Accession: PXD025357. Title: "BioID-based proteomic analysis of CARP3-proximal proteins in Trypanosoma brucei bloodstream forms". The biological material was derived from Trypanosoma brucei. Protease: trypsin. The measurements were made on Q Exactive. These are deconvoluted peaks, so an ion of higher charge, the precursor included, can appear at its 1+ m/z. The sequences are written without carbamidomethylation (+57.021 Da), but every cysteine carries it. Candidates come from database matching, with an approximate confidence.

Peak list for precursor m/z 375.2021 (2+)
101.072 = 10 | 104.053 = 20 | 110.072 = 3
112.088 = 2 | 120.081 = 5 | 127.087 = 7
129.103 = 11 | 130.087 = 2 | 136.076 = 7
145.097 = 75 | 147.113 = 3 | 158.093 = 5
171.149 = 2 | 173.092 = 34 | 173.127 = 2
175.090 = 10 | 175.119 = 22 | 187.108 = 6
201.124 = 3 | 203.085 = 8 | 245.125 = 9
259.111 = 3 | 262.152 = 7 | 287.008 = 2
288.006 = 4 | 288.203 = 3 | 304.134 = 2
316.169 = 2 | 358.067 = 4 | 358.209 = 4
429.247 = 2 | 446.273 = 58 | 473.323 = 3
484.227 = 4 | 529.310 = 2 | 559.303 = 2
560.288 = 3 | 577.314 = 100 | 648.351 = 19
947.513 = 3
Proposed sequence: TAMALSR [99%]
Monoisotopic mass: 748.3902 Da
Mass error: -0.7 ppm
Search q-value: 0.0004
Species: Trypanosoma brucei
Neutral mass: 748.390 Da
Order taken from the database: A4-L5
Interpreted peaks:
y1+ 175.119
y2+ 262.152
y4+ 446.273
y5+ 577.314
y6+ 648.351
b2+ 173.092
b3+ 304.134
y1-NH3+ 158.093
y2-NH3+ 245.125
y3-NH3+ 358.209
y4-NH3+ 429.247
y5-H2O+ 559.303
y5-NH3+ 560.288
y6-NH3++ 316.169
a2+ 145.097
internal-LS-CO 173.127
internal-AM-CO 175.090
internal-LS 201.124
internal-AM 203.085
immonium M 104.053
immonium R-NH3 112.088